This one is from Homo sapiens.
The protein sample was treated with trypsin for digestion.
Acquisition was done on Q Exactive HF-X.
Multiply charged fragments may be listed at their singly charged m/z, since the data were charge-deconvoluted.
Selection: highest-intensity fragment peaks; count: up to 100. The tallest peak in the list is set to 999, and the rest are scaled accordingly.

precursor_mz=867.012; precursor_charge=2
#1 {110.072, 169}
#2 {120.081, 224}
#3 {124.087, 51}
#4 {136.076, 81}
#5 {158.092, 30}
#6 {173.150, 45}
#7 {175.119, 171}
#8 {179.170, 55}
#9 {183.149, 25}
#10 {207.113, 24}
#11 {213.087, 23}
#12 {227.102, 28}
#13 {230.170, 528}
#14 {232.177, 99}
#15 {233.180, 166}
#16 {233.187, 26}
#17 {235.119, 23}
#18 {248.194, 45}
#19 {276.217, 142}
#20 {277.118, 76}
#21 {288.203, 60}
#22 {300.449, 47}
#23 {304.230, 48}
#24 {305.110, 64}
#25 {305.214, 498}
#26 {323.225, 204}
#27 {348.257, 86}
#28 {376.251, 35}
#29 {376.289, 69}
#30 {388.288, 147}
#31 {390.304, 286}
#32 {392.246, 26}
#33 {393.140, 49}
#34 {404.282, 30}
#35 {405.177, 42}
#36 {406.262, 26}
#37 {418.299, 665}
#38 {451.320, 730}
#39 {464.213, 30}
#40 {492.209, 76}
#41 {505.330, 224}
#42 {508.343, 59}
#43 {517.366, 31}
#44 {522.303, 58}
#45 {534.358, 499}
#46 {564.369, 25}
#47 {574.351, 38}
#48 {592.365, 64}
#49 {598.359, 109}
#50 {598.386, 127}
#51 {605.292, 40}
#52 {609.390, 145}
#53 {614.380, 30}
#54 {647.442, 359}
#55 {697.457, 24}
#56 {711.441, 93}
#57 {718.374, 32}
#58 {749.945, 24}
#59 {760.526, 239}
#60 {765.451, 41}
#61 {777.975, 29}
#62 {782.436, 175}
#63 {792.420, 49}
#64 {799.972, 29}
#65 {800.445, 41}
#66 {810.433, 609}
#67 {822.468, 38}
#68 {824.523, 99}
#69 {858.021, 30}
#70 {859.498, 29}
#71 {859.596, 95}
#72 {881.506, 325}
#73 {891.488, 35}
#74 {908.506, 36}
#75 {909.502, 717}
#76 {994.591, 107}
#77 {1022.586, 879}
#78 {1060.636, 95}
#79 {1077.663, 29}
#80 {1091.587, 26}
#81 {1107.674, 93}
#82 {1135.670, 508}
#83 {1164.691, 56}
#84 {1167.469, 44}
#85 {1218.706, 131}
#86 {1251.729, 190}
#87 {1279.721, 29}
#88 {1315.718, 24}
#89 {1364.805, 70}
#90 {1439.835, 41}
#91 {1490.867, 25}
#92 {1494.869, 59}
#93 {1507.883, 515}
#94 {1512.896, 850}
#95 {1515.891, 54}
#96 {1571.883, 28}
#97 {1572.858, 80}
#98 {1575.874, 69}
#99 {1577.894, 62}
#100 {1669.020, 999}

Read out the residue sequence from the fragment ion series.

Precursor: m/z 867.012; charge: 2+; neutral mass: 1732.009 Da.

Start at 19.018 (water plus a proton) and follow the y series from the C-terminus:
y1 451.320: +432.302 = K(+304.21)
y2 598.359: +147.039 = M(+15.99)
y3 711.441: +113.082 = L/I
y4 824.523: +113.082 = L/I
y? 1315.718: +491.195 = a gap, not read here
Mass difference, last y ion to MH+: 417.30 = L/I with the terminal +304.21

b series (read from the N-terminus; start 1.007, a proton):
b1 418.299: +417.292 = L/I with the terminal +304.21
b2 505.330: +87.031 = S
b3 592.365: +87.035 = S
b? 810.433: +218.068 = perhaps A + M(+15.99), or M + S (order unknown)
b? 909.502: +99.069 = V
b? 1022.586: +113.084 = L/I
b? 1135.670: +113.084 = L/I
From the final b ion to the full peptide (MH+, water subtracted): 579.34 = perhaps K(+304.21) + M(+15.99) (order unknown)

That gives (+304.21)-LSS<gap 218.068>VLLM(+15.99)K(+304.21); these steps do not settle the rest. L stands for leucine or isoleucine, which have the same mass.

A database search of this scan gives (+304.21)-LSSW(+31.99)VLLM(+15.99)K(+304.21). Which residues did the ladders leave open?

218.068 Da is W(+31.99), whose residues add up to 218.069.
The peptide's calculated mass is 1732.009 Da.

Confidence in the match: good, 90%
Ion assignments: whole tag (305.214) | a1 (390.304) | internal-SSW(+31.99) (393.140) | internal-SW(+31.99)V (405.177) | b1 (418.299) | y1 (451.320) | internal-SSW(+31.99)V (492.209) | b2 (505.330) | y2-64 (534.358) | a3 (564.369) | b3-18 (574.351) | b3 (592.365) | y2 (598.359) | y3-64 (647.442) | y3 (711.441) | y4-64 (760.526) | a4 (782.436) | b4-18 (792.420) | b4 (810.433) | y4 (824.523) | y5-64 (859.596) | a5 (881.506) | b5-18 (891.488) | b5 (909.502) | a6 (994.591) | b6 (1022.586) | y6-64 (1077.663) | a7 (1107.674) | b7 (1135.670) | y7-64 (1164.691) | b8-64 (1218.706) | y8-64 (1251.729) | y8 (1315.718)